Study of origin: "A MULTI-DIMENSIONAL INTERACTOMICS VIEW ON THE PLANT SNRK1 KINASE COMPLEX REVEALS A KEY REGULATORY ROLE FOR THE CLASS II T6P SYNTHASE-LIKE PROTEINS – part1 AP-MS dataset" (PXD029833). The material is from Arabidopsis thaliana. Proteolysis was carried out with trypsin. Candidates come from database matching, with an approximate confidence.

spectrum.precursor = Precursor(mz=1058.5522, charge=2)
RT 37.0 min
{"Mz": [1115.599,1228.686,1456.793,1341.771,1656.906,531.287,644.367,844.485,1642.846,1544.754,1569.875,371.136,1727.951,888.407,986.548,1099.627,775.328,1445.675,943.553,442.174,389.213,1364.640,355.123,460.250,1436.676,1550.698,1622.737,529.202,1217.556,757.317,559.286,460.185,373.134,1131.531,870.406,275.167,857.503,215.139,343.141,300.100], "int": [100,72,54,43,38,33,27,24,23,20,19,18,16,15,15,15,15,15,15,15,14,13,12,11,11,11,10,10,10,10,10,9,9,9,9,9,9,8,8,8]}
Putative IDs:
#1 EMGAASLDILGDVSIIAANAGK [99%]
Modifications: none; Molecular formula: C90H154N24O32S; Mass error: +0.8 ppm; Bonds covered: 14 of 21; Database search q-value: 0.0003; Measured neutral mass: 2115.090 Da
Ion assignments: 275.17 y3, 300.10 b3-H2O, 371.14 b4-H2O, 389.21 y4, 442.17 b5-H2O, 460.19 b5, 460.25 y5, 529.20 b6-H2O, 531.29 y6, 644.37 y7, 757.32 b8-H2O, 775.33 b8, 844.49 y9, 870.41 b9-H2O, 888.41 b9, 943.55 y10, 1115.60 y12, 1228.69 y13, 1341.77 y14, 1456.79 y15, 1569.88 y16, 1656.91 y17, 1727.95 y18
Likely interfering peptide: EDQVDDAELLELVELEVR, charge 2, m/z 1057.53; its peaks: 373.13 b3, 857.50 y7, 986.55 y8, 1099.63 y9, 1642.85 y14